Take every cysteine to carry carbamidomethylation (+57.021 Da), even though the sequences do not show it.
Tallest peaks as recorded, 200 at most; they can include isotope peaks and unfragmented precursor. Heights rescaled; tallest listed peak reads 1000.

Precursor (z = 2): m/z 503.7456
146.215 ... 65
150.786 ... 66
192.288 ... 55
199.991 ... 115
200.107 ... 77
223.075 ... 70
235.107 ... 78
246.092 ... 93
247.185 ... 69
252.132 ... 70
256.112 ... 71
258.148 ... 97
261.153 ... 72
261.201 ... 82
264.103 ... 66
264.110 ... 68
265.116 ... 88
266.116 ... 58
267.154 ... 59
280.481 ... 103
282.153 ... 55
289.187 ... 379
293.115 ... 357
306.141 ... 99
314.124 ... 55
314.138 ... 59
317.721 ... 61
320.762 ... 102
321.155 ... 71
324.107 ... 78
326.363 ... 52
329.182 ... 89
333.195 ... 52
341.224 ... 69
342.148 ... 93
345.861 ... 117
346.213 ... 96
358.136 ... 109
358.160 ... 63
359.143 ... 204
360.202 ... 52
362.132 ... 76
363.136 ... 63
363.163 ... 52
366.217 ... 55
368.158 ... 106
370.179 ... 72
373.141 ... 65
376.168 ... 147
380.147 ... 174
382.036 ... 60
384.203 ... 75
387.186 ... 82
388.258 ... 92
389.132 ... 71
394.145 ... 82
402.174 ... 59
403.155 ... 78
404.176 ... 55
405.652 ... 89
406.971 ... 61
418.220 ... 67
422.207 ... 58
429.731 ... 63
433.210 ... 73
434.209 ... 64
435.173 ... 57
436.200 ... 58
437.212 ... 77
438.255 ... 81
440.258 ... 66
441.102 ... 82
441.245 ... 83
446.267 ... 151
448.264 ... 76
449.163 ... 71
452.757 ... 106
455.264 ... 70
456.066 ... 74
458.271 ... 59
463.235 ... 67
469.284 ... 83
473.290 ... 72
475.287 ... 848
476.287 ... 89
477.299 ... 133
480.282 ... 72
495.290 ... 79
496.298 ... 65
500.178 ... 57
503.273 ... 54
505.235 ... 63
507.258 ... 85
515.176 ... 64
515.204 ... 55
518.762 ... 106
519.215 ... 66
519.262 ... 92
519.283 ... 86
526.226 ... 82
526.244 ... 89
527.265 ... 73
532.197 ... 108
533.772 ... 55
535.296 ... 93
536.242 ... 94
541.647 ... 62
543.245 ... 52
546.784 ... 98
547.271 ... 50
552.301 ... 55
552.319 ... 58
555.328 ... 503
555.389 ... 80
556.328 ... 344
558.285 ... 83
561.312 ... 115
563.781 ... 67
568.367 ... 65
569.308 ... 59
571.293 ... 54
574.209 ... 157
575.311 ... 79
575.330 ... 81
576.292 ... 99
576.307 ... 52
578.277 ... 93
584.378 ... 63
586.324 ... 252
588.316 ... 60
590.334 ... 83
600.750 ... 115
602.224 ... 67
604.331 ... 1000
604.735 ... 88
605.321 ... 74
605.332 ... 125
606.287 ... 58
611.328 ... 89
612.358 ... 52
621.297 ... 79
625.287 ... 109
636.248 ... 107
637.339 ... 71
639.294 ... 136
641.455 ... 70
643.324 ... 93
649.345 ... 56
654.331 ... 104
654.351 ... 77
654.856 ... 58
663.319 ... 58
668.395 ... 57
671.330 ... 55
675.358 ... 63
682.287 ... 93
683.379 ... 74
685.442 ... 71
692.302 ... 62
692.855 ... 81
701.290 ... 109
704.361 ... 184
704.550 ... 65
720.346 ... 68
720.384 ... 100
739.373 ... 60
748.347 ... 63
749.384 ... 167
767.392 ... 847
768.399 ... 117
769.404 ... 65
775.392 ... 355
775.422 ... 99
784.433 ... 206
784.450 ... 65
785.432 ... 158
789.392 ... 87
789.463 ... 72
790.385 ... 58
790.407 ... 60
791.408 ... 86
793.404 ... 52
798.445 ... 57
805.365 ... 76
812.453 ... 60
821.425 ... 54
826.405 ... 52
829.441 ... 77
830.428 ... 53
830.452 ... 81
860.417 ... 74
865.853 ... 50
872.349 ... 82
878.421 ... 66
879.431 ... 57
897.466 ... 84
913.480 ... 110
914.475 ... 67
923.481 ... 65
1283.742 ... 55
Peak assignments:
| m/z | ion |
|---|---|
| 223.075 | b(2)-NH3+ |
| 289.187 | y(3)+ |
| 329.182 | internal SVAA |
| 362.132 | internal YES-H2O |
| 380.147 | internal YES |
| 384.203 | y(7)++ |
| 387.186 | internal ESVA |
| 388.258 | y(4)+ |
| 403.155 | b(3)+ |
| 475.287 | y(5)+ |
| 476.287 | y(5)+ iso1 |
| 515.176 | b(4)-NH3+ |
| 532.197 | b(4)+ |
| 586.324 | y(6)-H2O+ |
| 604.331 | y(6)+ |
| 605.332 | y(6)+ iso1 |
| 701.290 | b(6)-NH3+ |
| 749.384 | y(7)-H2O+ |
| 767.392 | y(7)+ |
| 768.399 | y(7)+ iso1 |
| 769.404 | y(7)+ iso2 |
| 878.421 | y(8)-NH3+ |
| 879.431 | y(8)-NH3+ iso1 |
Possible peptides:
* [Gln->pyro-Glu]-QQYESVAAK (98%)
Modifications: cyclisation to pyroglutamate on the N-terminus; Chemical formula: C44H67N11O16; Calculated mass: 1005.4767 Da; Intensity explained: 25%; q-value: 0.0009; Protein match: Vimentin (VIM, P08670); Order not shown by the fragments: Q1-Q2, A7-K9

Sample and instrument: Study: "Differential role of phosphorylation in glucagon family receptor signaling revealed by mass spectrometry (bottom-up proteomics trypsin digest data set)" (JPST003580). The sample material stems from Homo sapiens. Conditions of this sample: strain: FreeStyle 293-F; material: cells; treatment: glucagon (1-29); dose: 1 µM; time: 10 min. The proteins were cleaved with trypsin.